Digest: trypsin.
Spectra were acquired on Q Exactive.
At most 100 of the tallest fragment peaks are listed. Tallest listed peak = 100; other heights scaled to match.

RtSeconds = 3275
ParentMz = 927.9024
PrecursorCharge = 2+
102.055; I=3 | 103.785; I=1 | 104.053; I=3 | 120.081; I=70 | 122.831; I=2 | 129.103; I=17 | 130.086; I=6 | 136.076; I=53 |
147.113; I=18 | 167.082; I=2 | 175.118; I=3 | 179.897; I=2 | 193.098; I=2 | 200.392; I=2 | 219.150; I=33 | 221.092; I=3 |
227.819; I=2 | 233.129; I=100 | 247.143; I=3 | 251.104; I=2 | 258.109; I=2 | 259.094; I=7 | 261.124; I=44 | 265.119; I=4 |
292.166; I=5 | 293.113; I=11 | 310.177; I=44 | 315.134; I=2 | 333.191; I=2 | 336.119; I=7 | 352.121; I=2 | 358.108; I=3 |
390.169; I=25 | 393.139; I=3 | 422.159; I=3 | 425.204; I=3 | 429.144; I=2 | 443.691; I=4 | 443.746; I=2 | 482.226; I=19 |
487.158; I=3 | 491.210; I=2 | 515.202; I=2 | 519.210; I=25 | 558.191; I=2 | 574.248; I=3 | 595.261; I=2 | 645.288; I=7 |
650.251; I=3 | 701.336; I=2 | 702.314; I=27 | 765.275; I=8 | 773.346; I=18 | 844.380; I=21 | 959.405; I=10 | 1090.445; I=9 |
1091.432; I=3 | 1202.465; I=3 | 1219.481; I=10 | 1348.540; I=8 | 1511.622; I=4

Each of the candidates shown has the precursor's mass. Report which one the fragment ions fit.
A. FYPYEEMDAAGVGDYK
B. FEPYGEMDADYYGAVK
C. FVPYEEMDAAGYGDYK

Answer: C
In terms of matched b and y ions, the counts are 4 for A, 1 for B and 14 for C.

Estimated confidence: high, 99%
Fragment annotation: 102.055 = E immonium, 104.053 = M immonium, 120.081 = F immonium, 129.103 = y1-H2O, 130.086 = y1-NH3, 136.076 = Y immonium, 147.113 = y1, 193.098 = GY-CO internal, 219.150 = a2, 221.092 = GY internal, 233.129 = PY-CO internal, 247.143 = b2, 258.109 = DAA internal, 259.094 = EE internal, 261.124 = PY internal, 265.119 = YE-CO internal, 292.166 = y2-H2O, 293.113 = YE internal, 310.177 = y2, 336.119 = YGD internal, 390.169 = PYE internal, 393.139 = GYGD internal, 422.159 = YEE internal, 425.204 = y3, 482.226 = y4, 519.210 = PYEE internal, 645.288 = y5, 650.251 = PYEEM internal, 702.314 = y6, 765.275 = PYEEMD internal, 773.346 = y7, 844.380 = y8, 959.405 = y9, 1090.445 = y10, 1202.465 = y11-NH3, 1219.481 = y11, 1348.540 = y12, 1511.622 = y13